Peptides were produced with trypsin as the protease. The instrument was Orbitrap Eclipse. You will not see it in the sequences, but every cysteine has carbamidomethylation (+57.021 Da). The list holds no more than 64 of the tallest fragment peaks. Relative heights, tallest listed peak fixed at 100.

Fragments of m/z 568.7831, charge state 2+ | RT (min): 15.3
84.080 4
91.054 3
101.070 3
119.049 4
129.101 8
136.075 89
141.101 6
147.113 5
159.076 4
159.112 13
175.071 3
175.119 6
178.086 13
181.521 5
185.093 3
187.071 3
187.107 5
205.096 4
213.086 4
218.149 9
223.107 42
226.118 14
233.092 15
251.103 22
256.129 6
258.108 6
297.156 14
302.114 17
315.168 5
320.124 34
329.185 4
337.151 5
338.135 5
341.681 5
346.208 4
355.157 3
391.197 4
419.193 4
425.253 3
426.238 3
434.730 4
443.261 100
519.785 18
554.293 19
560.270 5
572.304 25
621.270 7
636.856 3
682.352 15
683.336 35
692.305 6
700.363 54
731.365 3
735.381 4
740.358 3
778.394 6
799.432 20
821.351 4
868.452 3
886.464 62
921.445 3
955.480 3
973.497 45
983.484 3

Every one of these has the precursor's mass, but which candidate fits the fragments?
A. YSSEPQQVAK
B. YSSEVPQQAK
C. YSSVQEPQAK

The answer is YSSVQEPQAK, option C. b and y ions matched in the spectrum: 7 for A, 8 for B and 11 for C.

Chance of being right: 99%
Fragment ions: {"y1": 147.113, "y2": 218.149, "y3": 346.208, "y4": 443.261, "y5": 572.304, "y6": 700.363, "y7": 799.432, "y8": 886.464, "y9": 973.497, "b2": 251.103, "b3": 338.135, "y1-H2O": 129.101, "y3-NH3": 329.185, "y4-H2O": 425.253, "y4-NH3": 426.238, "y5-H2O": 554.293, "y6-H2O": 682.352, "y6-NH3": 683.336, "y6-H2O 2+": 341.681, "y8-H2O": 868.452, "y8-H2O 2+": 434.730, "y9-H2O": 955.480, "b2-H2O": 233.092, "b3-H2O": 320.124, "b4-H2O": 419.193, "a2": 223.107, "precursor-NH3 2+": 560.270, "internal SV-CO": 159.112, "internal SS": 175.071, "internal SV": 187.107, "internal PQ": 226.118, "internal QE": 258.108, "internal PQA": 297.156, "internal SVQ": 315.168, "imm K-NH3": 84.080, "imm Q": 101.070, "imm Y": 136.075}